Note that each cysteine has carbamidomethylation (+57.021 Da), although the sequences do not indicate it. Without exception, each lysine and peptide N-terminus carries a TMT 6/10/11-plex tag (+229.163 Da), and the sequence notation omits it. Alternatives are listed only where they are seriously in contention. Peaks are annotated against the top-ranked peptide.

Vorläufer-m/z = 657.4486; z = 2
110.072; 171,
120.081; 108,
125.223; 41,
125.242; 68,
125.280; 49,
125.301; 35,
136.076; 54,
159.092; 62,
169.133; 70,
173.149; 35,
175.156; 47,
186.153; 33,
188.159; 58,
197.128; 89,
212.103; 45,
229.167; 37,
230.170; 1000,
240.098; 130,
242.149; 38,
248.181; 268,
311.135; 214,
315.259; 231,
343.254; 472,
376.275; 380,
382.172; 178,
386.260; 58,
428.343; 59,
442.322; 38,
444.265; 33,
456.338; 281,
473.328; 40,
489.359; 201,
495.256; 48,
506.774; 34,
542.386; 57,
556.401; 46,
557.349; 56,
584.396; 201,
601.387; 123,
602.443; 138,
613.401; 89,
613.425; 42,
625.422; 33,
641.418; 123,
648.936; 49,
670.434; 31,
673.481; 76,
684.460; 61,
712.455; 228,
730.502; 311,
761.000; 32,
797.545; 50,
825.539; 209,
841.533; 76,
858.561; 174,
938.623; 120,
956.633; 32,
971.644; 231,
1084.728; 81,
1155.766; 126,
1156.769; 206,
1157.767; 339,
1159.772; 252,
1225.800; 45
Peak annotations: 376.275 y1 +K | 489.359 y2 +L | 602.443 y3 +L | 730.502 y4 +Q | 858.561 y5 +Q | 971.644 y6 +L | 343.254 b1 +L | 456.338 b2 +L | 584.396 b3 +Q | 712.455 b4 +Q | 825.539 b5 +L | 938.623 b6 +L | 841.533 y5-NH3 | 315.259 a1 | 428.343 a2 | 556.401 a3 | 684.460 a4 | 797.545 a5 | 648.936 p-NH3^2 | 242.149 LQ internal | 230.170 whole tag
Candidate sequences:
* LLQQLLK, probability 99%
Calculated mass: 1312.8848 Da
Explained intensity: 55%
Backbone bonds with an ion: 6 of 6
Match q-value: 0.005
From protein: RING-type domain-containing protein (lrsam1, A0A8C4Z6J1)
Order not fixed by the main ion series: none

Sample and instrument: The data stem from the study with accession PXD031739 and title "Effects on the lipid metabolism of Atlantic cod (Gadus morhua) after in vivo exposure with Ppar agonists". Source species: Gadus morhua. Recorded for this sample: material: liver. Digestion was done with trypsin. Precursors were fragmented using HCD; instrument: Q Exactive.